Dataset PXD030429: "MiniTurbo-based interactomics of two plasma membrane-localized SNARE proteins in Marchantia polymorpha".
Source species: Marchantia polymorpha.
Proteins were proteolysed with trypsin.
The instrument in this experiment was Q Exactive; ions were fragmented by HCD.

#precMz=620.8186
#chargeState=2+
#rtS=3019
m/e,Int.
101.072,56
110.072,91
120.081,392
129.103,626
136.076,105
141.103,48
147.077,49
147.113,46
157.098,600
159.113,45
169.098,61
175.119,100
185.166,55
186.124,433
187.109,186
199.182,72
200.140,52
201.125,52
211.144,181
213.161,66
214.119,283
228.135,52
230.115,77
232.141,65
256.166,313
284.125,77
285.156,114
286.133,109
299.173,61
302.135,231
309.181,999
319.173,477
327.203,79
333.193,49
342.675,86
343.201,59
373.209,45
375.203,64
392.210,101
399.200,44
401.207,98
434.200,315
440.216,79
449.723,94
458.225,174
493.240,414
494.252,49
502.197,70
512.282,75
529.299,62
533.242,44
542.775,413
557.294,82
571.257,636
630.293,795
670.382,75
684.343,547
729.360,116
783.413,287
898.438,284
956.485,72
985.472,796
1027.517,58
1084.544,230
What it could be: {"GVVSDVIHDSGR": "secure, 99%"}
Modified residues: none
Mass error: +1.5 ppm
Bonds covered: 10 of 11
Observed mass: 1239.623 Da
Order taken from the database: G1-V2
Fragment ions:
985.472 y9
571.257 y5
129.103 a2
157.098 b2
684.343 y6
319.173 y3
493.240 y9^2
542.775 y10^2
434.200 y4
256.166 b3
783.413 y7
898.438 y8
302.135 int(VSD)
1084.544 y10
187.109 int(VS)
458.225 b5
392.210 y7^2
175.119 y1
401.207 int(VVSD)
449.723 y8^2
110.072 H immonium
342.675 y6^2
557.294 b6
440.216 b5-H2O
284.125 int(VSD-H2O)
670.382 b7
213.161 int(VI)
232.141 y2
529.299 a6
169.098 int(VS-H2O)
343.201 b4
185.166 int(VI-CO)
159.113 int(VS-CO)
Probable second peptide in the scan: NVANLVPPC[+57.0215]EK, charge 2, m/z 620.82; its peaks: y1 147.113, b2 214.119, b3 285.156, b4 399.200, b5 512.282, y4 533.242, y5 630.293, y6 729.360, y8 956.485